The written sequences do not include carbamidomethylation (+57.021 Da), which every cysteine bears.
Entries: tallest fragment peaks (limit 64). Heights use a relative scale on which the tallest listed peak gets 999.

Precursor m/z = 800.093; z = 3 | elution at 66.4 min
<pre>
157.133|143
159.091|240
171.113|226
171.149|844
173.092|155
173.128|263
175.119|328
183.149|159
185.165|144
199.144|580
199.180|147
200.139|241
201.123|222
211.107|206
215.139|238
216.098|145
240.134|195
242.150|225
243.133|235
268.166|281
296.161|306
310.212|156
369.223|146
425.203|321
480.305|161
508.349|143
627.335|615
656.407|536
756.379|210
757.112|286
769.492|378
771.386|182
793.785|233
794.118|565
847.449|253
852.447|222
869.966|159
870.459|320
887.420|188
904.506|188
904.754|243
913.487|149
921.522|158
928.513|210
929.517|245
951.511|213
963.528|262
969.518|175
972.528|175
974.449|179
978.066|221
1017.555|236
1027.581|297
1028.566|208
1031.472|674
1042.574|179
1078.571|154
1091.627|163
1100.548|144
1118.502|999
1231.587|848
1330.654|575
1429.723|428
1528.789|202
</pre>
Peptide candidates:
- VVTGSESPIVVVLSGSMEPAFHR | 90%
Mods: none
Molecular formula: C106H172N28O33S
Theoretical neutral mass: 2397.2362 Da
Intensity explained: 49%
Neutral mass: 2397.257 Da
Cleavage: one end was not made by the enzyme
Annotated peaks:
1118.502 y(10)
1231.587 y(11)
171.149 a(2)
1031.472 y(9)
627.335 y(5)
199.144 b(2)
1330.654 y(12)
1429.723 y(13)
175.119 y(1)
870.459 b(9)
173.128 int. VT-CO
201.123 int. VT
852.447 b(9)-H2O
951.511 b(10)-H2O
756.379 y(6)
1528.789 y(14)
887.420 y(7)
974.449 y(8)
969.518 b(10)
869.966 y(16)^2
310.212 int. PIV
913.487 y(17)^2
1100.548 y(21)^2
508.349 int. PIVVV

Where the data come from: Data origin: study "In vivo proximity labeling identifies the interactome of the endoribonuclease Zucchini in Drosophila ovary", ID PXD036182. The analysed material came from Drosophila melanogaster. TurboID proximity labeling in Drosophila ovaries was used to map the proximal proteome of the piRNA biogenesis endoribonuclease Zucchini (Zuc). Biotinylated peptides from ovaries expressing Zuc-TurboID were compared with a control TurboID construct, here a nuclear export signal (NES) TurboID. Cleaved with trypsin. Spectra were recorded on Orbitrap Eclipse using HCD fragmentation.